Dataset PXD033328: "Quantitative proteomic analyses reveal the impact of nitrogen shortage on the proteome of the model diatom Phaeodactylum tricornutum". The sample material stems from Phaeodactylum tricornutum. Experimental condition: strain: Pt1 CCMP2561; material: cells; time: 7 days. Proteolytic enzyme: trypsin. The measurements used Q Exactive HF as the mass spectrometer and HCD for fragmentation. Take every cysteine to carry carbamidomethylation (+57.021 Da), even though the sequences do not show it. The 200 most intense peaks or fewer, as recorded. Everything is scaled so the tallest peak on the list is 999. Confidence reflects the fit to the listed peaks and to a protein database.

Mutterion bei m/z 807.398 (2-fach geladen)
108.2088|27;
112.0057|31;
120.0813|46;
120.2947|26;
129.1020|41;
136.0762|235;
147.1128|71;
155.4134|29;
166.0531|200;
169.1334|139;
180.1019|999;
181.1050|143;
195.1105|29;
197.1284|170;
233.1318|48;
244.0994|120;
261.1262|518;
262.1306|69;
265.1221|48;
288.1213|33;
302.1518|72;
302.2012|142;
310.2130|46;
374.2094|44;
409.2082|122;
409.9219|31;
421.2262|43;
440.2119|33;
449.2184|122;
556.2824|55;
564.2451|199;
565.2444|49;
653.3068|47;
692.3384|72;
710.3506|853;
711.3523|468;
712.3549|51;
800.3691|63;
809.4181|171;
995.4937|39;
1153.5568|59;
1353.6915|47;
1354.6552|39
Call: LM(+15.99)LSGTADVPGFFDK - secure
Calculated monoisotopic mass: 1612.7807 Da
Matched intensity: 59%
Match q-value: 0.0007
Organism: Phaeodactylum tricornutum
Order taken from the database: L1-M2, G5-T6, A7-D8, P10-G11, F13-D14
Peaks accounted for: y1 147.11, y3 409.21, y4 556.28, y6 710.35, y7 809.42, y9 995.49, y11 1153.56, y13 1353.69, b2 261.13, b3 374.21, y1-H2O 129.10, y6-H2O 692.34, b2-CH4SO 197.13, b3-CH4SO 310.21, a2 233.13, TAD internal 288.12, PGF internal 302.15, PGFF internal 449.22, PGFFD internal 564.25, Imm-F 120.08, b2 M+1 262.13, PGFFD internal M+1 565.24, y6 M+1 711.35, y6 M+2 712.35